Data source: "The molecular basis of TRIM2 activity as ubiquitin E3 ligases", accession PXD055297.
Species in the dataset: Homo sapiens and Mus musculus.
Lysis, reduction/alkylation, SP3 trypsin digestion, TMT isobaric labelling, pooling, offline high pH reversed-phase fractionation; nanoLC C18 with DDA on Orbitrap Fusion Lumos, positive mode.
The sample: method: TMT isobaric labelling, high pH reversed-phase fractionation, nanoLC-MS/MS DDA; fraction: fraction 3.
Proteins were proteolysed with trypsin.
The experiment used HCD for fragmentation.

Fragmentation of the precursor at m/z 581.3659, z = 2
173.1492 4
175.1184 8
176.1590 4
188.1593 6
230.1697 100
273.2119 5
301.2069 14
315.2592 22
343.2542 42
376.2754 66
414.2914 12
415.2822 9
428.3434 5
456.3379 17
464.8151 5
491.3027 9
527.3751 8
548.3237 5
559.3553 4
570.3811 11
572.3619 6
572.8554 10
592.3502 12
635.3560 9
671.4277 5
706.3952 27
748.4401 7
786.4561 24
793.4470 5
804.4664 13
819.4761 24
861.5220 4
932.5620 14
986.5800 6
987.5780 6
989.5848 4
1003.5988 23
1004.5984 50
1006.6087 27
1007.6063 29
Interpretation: [TMT6plex]-ILASGDK[TMT6plex]
Probability: 99%
Precursor error: +0.2 ppm; Intensity explained: 57%; Bond coverage: 6 of 6; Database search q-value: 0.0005; Source protein: Zinc finger protein 160 (Zfp160, E9Q459); Protein positions: 113-119; Taxon: Mus musculus; Measured neutral mass: 1160.717 Da
Annotation: y1 (376.2754) | y2 (491.3027) | y3 (548.3237) | y4 (635.3560) | y5 (706.3952) | y6 (819.4761) | b1 (343.2542) | b2 (456.3379) | b3 (527.3751) | b5 (671.4277) | b6 (786.4561) | a1 (315.2592) | a2 (428.3434) | precursor-H2O++ (572.3619) | precursor-NH3++ (572.8554) | whole tag (230.1697)